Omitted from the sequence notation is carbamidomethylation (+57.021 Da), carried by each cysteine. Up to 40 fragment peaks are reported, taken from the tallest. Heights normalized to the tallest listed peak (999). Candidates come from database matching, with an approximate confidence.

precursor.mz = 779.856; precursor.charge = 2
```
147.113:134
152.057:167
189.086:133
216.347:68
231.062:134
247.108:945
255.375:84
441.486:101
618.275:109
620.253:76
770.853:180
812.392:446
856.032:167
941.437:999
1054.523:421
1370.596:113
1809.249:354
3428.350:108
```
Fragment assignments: 147.113 (y1), 189.086 (b2), 618.275 (b6), 770.853 (prec-H2O²⁺), 812.392 (y7), 941.437 (y8), 1054.523 (y9)
Sequence: TSDSNIESVNMAYK, 0.90
Mods: none; Monoisotopic mass: 1557.6981 Da; Share of listed intensity explained: 51%; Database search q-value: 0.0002; From protein: Piwi domain-containing protein (ppw-2, Q9N585); Organism: Caenorhabditis elegans; Precursor neutral mass: 1557.697 Da; Order not fixed by the main ion series: T1-S2, D3-N5, S8-Y13

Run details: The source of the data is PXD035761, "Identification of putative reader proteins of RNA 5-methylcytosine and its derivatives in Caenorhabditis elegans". organism=Caenorhabditis elegans. Sample conditions: material: whole worm lysate, RNA bait pulldown; time: gravid adult; medium: NGM plates with E. coli HB101. Digestion of the proteins employed trypsin. MS instrument: Q Exactive. These are deconvoluted peaks, so an ion of higher charge, the precursor included, can appear at its 1+ m/z.